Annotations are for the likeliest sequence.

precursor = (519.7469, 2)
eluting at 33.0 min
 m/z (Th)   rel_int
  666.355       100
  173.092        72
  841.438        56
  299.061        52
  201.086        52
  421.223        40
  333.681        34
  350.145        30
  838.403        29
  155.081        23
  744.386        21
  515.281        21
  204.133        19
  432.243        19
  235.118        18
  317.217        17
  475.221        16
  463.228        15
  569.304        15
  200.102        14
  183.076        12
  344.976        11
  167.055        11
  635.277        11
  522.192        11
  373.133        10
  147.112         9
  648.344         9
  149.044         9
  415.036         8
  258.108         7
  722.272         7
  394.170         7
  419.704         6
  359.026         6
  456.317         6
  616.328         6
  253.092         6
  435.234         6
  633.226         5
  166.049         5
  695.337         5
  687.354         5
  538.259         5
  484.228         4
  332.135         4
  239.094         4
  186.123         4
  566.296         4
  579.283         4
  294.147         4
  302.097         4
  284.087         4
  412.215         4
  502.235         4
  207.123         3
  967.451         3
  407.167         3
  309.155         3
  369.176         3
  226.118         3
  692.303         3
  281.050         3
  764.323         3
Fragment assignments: 666.36: y6+, 173.09: a2+, 201.09: b2+, 333.68: y6++, 350.15: int(DPH), 838.40: y8+, 204.13: y2+, 432.24: y4+, 235.12: int(PH), 317.22: y3+, 475.22: y9-H2O++, 463.23: int(PHDI), 569.30: y5+, 183.08: b2-H2O+, 373.13: b4+, 147.11: y1+, 648.34: y6-H2O+, 258.11: b3+, 722.27: b7+, 419.70: y8++, 253.09: int(HD), 484.23: y9++, 186.12: y2-H2O+, 302.10: int(EGD), 284.09: int(EGD-H2O), 207.12: int(PH-CO), 967.45: y9+, 407.17: int(GDPH)
Ranking:
* AEGDPHDIGK - confident
Molecular formula: C43H67N13O17
Calculated mass: 1037.4778 Da
Precursor error: +1.4 ppm
Share of listed intensity explained: 58%
Backbone bonds with an ion: 9 of 9
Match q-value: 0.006
Measured neutral mass: 1037.479 Da
Order taken from the database: none

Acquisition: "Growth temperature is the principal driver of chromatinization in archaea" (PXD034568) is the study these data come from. enzyme=trypsin. Instrument and fragmentation method: Q Exactive, HCD.